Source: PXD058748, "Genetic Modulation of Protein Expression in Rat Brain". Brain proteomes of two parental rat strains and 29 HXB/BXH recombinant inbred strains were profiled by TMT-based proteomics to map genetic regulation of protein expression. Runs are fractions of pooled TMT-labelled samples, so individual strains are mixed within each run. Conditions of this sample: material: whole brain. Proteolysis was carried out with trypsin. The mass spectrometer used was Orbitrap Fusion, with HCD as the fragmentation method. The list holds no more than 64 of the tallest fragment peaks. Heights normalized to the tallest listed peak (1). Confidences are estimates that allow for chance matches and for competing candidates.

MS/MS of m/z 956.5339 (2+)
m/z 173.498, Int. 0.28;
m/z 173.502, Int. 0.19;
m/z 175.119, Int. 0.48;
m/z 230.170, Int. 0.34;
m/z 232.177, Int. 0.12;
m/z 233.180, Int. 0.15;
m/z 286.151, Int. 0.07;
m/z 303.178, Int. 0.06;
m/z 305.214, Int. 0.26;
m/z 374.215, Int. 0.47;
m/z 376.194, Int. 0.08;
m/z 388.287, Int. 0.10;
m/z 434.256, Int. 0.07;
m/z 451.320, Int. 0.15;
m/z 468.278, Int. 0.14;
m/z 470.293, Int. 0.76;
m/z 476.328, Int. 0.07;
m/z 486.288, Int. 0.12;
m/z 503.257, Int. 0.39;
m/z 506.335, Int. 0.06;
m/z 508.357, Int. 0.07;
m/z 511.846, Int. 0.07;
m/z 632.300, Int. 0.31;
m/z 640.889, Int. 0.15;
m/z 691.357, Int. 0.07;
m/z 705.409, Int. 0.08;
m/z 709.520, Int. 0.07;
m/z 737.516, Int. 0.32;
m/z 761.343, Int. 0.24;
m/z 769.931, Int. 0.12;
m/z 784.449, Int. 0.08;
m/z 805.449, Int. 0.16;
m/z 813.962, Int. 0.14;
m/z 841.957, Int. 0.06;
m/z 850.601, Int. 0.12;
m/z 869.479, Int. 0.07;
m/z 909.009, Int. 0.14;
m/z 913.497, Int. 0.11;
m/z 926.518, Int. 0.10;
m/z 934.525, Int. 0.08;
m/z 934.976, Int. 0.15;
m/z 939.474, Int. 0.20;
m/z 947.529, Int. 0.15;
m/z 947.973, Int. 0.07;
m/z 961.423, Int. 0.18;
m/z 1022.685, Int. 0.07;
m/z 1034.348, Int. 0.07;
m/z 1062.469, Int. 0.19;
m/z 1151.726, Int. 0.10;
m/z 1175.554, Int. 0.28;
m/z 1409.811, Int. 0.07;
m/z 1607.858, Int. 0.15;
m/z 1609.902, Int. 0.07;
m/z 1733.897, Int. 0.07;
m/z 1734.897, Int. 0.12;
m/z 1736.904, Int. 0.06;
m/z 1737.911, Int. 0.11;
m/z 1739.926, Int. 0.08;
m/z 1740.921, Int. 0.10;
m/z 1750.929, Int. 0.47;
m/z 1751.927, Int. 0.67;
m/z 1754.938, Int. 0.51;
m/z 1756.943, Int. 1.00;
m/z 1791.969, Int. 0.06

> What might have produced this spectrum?
(tmtpro)-K(tmtpro)LTAEEEEAQR, 0.99

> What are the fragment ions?
y1: 175.119
y3: 374.215
y4: 503.257
b1: 737.516
y5: 632.300
y10: 1175.554
intact tag: 305.214
y6: 761.343
y9: 1062.469
y8: 961.423
b9++: 805.449
parent-H2O++: 947.529
b6++: 640.889
b8++: 769.931
b2: 850.601
b5: 1151.726
b7++: 705.409
b10++: 869.479
b9: 1609.902
a1: 709.520
b4: 1022.685
y2-NH3: 286.151
b7: 1409.811
y2: 303.178

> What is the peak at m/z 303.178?
The peak at m/z 303.178 is the ion y2, which here means the last 2 residues (QR), charge 1+.

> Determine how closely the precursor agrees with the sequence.
Error in ppm: -1.4 (calculated m/z 956.5352).